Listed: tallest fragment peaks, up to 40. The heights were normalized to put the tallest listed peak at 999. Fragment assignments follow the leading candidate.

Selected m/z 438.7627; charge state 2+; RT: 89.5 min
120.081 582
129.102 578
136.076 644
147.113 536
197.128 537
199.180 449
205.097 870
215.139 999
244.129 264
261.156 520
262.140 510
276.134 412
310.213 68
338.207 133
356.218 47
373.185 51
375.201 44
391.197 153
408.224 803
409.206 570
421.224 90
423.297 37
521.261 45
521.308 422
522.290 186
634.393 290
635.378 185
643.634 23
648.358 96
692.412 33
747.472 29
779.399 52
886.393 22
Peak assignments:
| m/z | ion |
|---|---|
| 215.139 | a2 |
| 408.224 | y3 |
| 120.081 | immonium F |
| 129.102 | y1-18 |
| 147.113 | y1 |
| 261.156 | y2 |
| 521.308 | y4 |
| 634.393 | y5 |
| 244.129 | y2-17 |
| 391.197 | y3-17 |
| 338.207 | b3-18 |
| 356.218 | b3 |
| 375.201 | internal-IFN |
| 747.472 | y6 |
Best candidate: ELLIFNK - high
Modified residues: none | Elemental formula: C42H69N9O11 | Theoretical neutral mass: 875.5117 Da | Precursor error: -0.9 ppm | Bond coverage: 6 of 6 | Protein match: Poly [ADP-ribose] polymerase 1 (PARP1, P09874) | Protein positions: 263-269 | Organism: Homo sapiens | Stretches of unproven order: none

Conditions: The sample under study is from Homo sapiens. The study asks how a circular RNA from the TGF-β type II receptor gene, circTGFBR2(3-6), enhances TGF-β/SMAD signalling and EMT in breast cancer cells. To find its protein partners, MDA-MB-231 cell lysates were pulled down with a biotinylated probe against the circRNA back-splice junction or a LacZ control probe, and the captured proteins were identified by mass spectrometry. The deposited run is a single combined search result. Sample conditions: strain: MDA-MB-231; material: cell lysate; extract: RNA pull-down with biotinylated antisense probe, on-bead tryptic digest. The sample was digested using trypsin. Peptides were fragmented with HCD and the spectra were recorded on Orbitrap Exploris 480.